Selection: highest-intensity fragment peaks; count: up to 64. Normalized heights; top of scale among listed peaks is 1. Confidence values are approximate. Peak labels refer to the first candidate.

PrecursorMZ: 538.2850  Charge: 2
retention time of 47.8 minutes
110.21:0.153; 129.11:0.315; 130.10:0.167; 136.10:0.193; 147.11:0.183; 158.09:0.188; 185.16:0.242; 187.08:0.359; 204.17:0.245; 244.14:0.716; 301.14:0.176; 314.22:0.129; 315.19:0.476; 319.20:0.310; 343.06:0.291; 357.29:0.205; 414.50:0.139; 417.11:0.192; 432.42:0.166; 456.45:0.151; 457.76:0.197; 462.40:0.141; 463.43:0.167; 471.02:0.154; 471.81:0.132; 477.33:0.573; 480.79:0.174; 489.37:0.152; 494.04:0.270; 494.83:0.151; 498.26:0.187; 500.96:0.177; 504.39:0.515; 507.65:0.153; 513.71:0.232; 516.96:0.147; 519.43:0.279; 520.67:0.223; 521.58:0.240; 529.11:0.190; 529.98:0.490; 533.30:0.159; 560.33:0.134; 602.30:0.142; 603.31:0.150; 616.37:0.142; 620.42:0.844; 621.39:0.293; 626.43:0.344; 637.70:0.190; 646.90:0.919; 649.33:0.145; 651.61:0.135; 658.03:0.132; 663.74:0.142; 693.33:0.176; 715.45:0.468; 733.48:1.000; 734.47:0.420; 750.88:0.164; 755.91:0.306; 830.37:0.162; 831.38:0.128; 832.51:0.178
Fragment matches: 147.11 is y1+ +K, 533.30 is y5+, 620.42 is y6+ +S, 733.48 is y7+ +L, 832.51 is y8+ +V, 244.14 is b2+ +EN, 343.06 is b3+ +V, 456.45 is b4+ +L, 830.37 is b8+, 129.11 is y1-H2O+, 315.19 is a3+, 621.39 is y6+ isotope, 734.47 is y7+ isotope
First choice: ENVLSSEAVK
Assignment confidence: 95%
Chemical formula: C45H78N12O18; Calculated monoisotopic mass: 1074.5557 Da; Explained intensity: 31%; Cleavages seen: 6 of 9; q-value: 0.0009; Protein match: Very large A-kinase anchor protein (CRYBG3, Q68DQ2); Position in protein: 63-72; Residues the ladder does not order: E1-N2, S6-A8

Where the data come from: Proteins were subjected to digestion with trypsin. For these measurements the instrument was Orbitrap Fusion and fragmentation was done by HCD. Fragments were measured at unit resolution, so match them within 0.5 m/z.